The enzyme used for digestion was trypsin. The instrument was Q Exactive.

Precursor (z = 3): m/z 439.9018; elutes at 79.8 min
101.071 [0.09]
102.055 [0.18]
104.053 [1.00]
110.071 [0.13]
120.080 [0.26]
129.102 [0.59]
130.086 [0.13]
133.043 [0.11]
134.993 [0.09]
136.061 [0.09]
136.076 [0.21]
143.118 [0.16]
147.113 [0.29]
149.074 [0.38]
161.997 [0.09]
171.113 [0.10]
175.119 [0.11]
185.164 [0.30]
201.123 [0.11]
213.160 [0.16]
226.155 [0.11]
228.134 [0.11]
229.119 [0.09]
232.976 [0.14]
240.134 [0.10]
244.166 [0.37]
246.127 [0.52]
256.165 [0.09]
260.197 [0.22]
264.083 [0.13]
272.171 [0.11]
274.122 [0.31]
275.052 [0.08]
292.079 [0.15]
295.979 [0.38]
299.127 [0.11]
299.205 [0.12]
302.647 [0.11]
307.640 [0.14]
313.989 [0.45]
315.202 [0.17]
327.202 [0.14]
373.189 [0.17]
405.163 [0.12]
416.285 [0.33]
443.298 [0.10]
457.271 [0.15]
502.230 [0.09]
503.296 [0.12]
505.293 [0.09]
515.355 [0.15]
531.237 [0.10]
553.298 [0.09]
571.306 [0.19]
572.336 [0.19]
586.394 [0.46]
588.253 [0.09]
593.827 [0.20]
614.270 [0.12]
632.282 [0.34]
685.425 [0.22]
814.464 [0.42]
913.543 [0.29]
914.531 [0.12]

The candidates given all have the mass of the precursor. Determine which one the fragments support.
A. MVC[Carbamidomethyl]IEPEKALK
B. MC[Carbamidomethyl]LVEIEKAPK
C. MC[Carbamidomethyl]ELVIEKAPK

(B)

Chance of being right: 0.99
Assigned peaks: 147.113 y1 | 244.166 y2 | 315.202 y3 | 443.298 y4 | 572.336 y5 | 685.425 y6 | 814.464 y7 | 913.543 y8 | 457.271 y8^2 | 593.827 y10^2 | 292.079 b2 | 405.163 b3 | 129.102 y1-H2O | 130.086 y1-NH3 | 226.155 y2-H2O | 264.083 a2 | 373.189 int. C[Carbamidomethyl]LV | 502.230 int. C[Carbamidomethyl]LVE | 102.055 immonium E | 104.053 immonium M | 133.043 immonium C(cam)
Probable second peptide in the scan: DMRQTVAVGVIK [z=3] - 260.197 y2 | 416.285 y4 | 515.355 y5 | 531.237 b4 | 586.394 y6 | 632.282 b5